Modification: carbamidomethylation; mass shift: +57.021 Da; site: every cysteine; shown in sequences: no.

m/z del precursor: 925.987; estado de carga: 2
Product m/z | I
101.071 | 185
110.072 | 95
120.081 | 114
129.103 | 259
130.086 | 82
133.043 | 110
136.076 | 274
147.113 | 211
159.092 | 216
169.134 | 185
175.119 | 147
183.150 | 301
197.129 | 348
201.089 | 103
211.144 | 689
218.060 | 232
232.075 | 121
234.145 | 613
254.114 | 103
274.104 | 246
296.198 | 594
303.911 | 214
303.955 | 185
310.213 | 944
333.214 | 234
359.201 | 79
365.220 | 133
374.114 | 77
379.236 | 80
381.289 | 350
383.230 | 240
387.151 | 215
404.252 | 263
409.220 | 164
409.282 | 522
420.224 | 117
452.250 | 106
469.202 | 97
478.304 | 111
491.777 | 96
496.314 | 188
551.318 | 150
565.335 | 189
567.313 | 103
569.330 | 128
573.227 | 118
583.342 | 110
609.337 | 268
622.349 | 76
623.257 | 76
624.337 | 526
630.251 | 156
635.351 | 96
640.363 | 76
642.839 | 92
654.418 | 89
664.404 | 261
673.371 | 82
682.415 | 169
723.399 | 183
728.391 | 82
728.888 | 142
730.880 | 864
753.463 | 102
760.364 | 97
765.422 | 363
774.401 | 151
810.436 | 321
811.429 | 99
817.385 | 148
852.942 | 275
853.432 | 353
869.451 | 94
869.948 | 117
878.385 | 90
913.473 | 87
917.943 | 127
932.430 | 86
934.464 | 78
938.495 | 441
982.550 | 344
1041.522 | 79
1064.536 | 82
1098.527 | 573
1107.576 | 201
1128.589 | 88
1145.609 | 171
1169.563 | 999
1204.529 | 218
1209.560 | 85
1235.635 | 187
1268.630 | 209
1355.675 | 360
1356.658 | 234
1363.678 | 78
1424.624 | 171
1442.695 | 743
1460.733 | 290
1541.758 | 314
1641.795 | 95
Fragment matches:
* 147.11 = y1
* 234.15 = y2
* 333.21 = y3
* 404.25 = y4
* 567.31 = y5
* 624.34 = y6
* 723.40 = y7
* 810.44 = y8
* 938.50 = y10
* 1098.53 = y11
* 1169.56 = y12
* 1268.63 = y13
* 1355.68 = y14
* 1442.70 = y15
* 1541.76 = y16
* 869.45 = y18++
* 211.14 = b2
* 310.21 = b3
* 409.28 = b4
* 496.31 = b5
* 583.34 = b6
* 682.42 = b7
* 913.47 = b9
* 129.10 = y1-H2O
* 130.09 = y1-NH3
* 478.30 = b5-H2O
* 565.34 = b6-H2O
* 664.40 = b7-H2O
* 183.15 = a2
* 381.29 = a4
* 654.42 = a7
* 169.13 = int PV-CO
* 197.13 = int PV
* 218.06 = int CG
* 232.08 = int AC
* 296.20 = int PVV
* 383.23 = int PVVS
* 569.33 = int PVVSSV
* 133.04 = immonium C(cam)
* 136.08 = immonium Y
* 869.95 = y18++ iso1
Ranked matches:
#1 LPVVSSVACGASVGYAVSK | 99%
Modifications: only the fixed ones
Molecular formula: C81H135N21O26S
Calculated mass: 1849.9608 Da
Backbone bonds with an ion: 17 of 18
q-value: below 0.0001
From protein: Regulator of chromosome condensation (Rcc1, Q8VE37)
Protein's organism: Mus musculus
Observed mass: 1849.959 Da

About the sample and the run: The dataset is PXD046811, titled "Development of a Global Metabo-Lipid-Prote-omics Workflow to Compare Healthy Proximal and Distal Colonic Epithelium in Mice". The sample material stems from Mus musculus. Sample details: genotype: wild type; health: healthy. The digestion used trypsin. Instrument = Q Exactive HF-X; fragmentation = HCD.